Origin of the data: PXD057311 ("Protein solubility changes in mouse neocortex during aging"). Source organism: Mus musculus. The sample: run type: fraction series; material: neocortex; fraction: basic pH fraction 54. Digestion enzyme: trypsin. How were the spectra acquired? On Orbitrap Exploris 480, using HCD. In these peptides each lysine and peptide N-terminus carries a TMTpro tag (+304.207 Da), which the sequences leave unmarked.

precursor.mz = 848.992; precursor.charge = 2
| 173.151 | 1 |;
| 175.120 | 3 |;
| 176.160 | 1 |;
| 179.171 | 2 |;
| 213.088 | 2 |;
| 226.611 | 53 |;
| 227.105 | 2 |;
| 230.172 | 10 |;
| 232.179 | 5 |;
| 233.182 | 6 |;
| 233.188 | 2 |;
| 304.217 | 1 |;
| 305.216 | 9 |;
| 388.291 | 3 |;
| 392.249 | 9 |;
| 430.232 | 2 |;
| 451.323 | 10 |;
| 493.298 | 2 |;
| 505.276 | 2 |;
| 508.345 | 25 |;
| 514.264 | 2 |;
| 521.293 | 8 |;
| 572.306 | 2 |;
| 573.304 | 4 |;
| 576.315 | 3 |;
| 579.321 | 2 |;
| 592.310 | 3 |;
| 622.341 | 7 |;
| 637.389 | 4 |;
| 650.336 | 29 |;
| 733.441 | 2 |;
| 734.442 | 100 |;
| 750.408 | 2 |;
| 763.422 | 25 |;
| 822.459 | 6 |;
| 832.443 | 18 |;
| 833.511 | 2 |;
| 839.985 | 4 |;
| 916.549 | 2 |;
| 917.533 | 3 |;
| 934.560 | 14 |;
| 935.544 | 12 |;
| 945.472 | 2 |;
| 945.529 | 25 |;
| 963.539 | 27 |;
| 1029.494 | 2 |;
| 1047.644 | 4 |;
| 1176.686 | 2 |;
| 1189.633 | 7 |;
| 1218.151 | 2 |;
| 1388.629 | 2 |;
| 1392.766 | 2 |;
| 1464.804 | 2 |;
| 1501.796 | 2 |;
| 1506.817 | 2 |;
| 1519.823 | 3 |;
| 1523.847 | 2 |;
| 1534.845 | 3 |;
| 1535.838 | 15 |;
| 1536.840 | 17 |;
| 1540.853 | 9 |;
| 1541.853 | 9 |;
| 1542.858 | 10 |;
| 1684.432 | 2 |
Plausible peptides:
  SEELSLPEGK (99%)
Chemical formula: C62[13C]14H127N13[15N]4O25
Theoretical neutral mass: 1695.9540 Da
Explained intensity: 63%
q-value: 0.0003
Protein match: Unconventional myosin-XVIIIa (Myo18a, Q9JMH9)
Measured neutral mass: 1695.969 Da
Order taken from the database: S5-L6
Assigned peaks:
  227.105 internal PE
  305.216 whole tag
  392.249 b1
  451.323 y1
  493.298 a2
  508.345 y2
  521.293 b2
  622.341 a3
  637.389 y3
  650.336 b3
  734.442 y4
  763.422 b4
  832.443 b5-H2O
  839.985 precursor-H2O^2+
  916.549 y6-H2O
  917.533 y6-NH3
  934.560 y6
  935.544 a6
  945.529 b6-H2O
  963.539 b6
  1047.644 y7
  1176.686 y8
  1189.633 b8